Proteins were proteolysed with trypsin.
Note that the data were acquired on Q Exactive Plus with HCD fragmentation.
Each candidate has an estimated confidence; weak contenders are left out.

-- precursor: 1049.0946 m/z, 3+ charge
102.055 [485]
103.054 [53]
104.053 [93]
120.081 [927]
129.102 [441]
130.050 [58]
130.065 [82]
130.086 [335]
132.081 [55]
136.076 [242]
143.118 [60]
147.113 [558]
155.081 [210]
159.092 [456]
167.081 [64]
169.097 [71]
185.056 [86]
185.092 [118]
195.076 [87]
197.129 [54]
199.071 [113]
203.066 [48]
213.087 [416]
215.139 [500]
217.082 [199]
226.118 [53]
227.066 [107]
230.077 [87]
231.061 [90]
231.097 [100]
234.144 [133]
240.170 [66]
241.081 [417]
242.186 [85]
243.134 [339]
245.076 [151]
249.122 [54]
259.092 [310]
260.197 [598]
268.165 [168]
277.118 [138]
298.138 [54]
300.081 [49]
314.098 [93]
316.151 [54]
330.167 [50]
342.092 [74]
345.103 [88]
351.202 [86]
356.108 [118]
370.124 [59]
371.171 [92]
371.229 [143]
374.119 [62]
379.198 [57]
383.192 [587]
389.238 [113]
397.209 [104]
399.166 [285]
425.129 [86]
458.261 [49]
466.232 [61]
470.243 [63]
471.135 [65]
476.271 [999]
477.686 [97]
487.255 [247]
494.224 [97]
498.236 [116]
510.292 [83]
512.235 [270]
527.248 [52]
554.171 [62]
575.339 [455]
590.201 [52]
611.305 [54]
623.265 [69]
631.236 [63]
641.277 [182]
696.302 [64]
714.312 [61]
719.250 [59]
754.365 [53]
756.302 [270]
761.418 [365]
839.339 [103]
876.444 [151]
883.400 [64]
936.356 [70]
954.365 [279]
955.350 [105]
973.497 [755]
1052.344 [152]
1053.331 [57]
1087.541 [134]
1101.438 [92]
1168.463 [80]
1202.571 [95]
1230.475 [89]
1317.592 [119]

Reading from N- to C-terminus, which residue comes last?
Lysine, written K.

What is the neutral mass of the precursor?
Taking the proton mass 1.00728 off the m/z and then multiplying by 3 gives 3144.262 Da.

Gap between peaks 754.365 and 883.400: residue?
Gap: 129.035 | Match: glutamate (E) | Residue mass: 129.043

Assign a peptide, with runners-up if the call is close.
LEPGLDEEDT(ph)DFEEEDDNPDWVSELK
Confidence: very strong, 99%

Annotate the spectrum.
147.113,y1+
260.197,y2+
389.238,y3+
476.271,y4+
575.339,y5+
761.418,y6+
876.444,y7+
973.497,y8+
487.255,y8++
1087.541,y9+
1202.571,y10+
1317.592,y11+
243.134,b2+
397.209,b4+
510.292,b5+
754.365,b7+
883.400,b8+
129.102,y1-H2O+
130.086,y1-NH3+
242.186,y2-H2O+
371.229,y3-H2O+
458.261,y4-H2O+
379.198,b4-H2O+
215.139,a2+
155.081,int. PG
185.092,int. PD-CO
199.071,int. SE-H2O
203.066,int. DD-CO
213.087,int. PD
217.082,int. SE
227.066,int. DE-H2O
230.077,int. DN
231.061,int. DD
231.097,int. EE-CO
241.081,int. EE-H2O
245.076,int. DE
249.122,int. FE-CO
259.092,int. EE
268.165,int. PGL
277.118,int. FE
298.138,int. VSE-H2O
316.151,int. VSE
330.167,int. SEL
345.103,int. DDN
356.108,int. DEE-H2O
374.119,int. DEE
383.192,int. PGLD
399.166,int. PDW
498.236,int. PDWV
512.235,int. PGLDE
641.277,int. PGLDEE
714.312,int. PDWVSE
102.055,imm(E)
120.081,imm(F)
159.092,imm(W)

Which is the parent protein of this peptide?
Serine/threonine-protein kinase Nek3 (NEK3, P51956), residues 470 to 495.